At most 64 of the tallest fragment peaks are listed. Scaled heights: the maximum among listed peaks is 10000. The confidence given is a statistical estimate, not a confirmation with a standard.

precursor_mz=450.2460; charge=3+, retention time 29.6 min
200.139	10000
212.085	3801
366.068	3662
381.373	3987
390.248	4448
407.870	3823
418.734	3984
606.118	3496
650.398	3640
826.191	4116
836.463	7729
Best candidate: NIGDIGEFLSRK
Estimated confidence: strong
Matched intensity: 57%
Source protein: ATP phosphoribosyltransferase regulatory subunit (hisZ, A0A4V1GM46)
Position in protein: 190-201
Precursor neutral mass: 1347.716 Da
Fragment annotation: y3 = 390.248, y5 = 650.398, y7 = 836.463, y7^2 = 418.734, a2 = 200.139

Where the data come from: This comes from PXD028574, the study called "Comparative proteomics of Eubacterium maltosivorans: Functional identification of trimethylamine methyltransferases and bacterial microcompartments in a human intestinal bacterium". Organism: Eubacterium maltosivorans. Sample details: material: cells; medium: basal medium with 2.5 g/L peptone and 2.5 g/L yeast extract; time: late exponential phase. The sample was digested using trypsin. MS/MS on Orbitrap Exploris 480, fragmentation by HCD.